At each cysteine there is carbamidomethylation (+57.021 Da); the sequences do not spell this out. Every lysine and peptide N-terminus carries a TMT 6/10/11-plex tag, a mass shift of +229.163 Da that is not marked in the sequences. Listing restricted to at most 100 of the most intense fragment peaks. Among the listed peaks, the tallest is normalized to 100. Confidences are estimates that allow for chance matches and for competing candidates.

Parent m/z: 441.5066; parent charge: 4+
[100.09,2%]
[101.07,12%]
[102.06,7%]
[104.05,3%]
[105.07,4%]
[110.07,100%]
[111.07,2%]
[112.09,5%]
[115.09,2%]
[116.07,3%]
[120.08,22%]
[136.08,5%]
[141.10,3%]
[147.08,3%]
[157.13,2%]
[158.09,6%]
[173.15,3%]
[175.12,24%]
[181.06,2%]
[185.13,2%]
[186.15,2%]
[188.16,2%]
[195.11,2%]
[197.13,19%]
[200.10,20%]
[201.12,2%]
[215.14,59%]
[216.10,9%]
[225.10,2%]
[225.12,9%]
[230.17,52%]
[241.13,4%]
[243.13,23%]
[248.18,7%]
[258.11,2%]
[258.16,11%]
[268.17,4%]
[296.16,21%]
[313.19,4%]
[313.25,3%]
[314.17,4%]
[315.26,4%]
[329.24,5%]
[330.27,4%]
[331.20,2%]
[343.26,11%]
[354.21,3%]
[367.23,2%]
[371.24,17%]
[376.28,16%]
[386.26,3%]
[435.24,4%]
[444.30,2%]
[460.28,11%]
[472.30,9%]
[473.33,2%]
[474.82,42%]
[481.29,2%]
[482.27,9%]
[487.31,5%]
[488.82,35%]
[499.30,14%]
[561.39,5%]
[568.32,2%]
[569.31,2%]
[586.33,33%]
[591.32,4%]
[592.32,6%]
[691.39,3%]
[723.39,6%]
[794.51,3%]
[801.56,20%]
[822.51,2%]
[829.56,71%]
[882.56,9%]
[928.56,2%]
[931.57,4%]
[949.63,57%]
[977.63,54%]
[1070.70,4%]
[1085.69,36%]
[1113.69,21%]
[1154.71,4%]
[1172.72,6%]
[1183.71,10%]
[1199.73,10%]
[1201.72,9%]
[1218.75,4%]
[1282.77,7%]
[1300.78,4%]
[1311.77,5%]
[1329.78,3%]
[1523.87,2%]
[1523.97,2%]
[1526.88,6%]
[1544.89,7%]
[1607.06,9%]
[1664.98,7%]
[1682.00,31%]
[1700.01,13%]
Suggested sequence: IEKFHSQLM(ox)R, probability 0.99
Calculated monoisotopic mass: 1761.9966 Da
Error: +0.4 ppm
Protein match: Signal recognition particle 9 kDa protein (SRP9, P49458)
Protein's organism: Homo sapiens
Measured neutral mass: 1761.997 Da
Fragment assignments:
imm H 110.07
b3 829.56
intact tag 230.17
a5 1085.69
b4²⁺ 488.82
y5-CH4SO 586.33
y1 175.12
imm F 120.08
b5 1113.69
a3 801.56
y3-CH4SO 371.24
y4-CH4SO 499.30
imm Q 101.07
b1 343.26
y2-CH4SO 258.16
b2 472.30
imm E 102.06
y1-NH3 158.09
y6-CH4SO 723.39
imm R-NH3 112.09
y3 435.24
a1 315.26
imm M 104.05
a2 444.30
b8³⁺ 481.29

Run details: Source species: Homo sapiens. Conditions of this sample: strain: iPSC line with NKX2-1 GFP and SFTPC tdTomato reporters; material: iPSC-derived alveolar epithelial type 2 cells; genotype: doxycycline-inducible KRAS G12D in AAVS1; extract: whole proteome; tmt mix: doxycycline vs vehicle. Proteolysis: trypsin. Spectra were acquired on Q Exactive HF-X. Where isotope peaks gave a fragment's charge, it was converted to its singly charged m/z.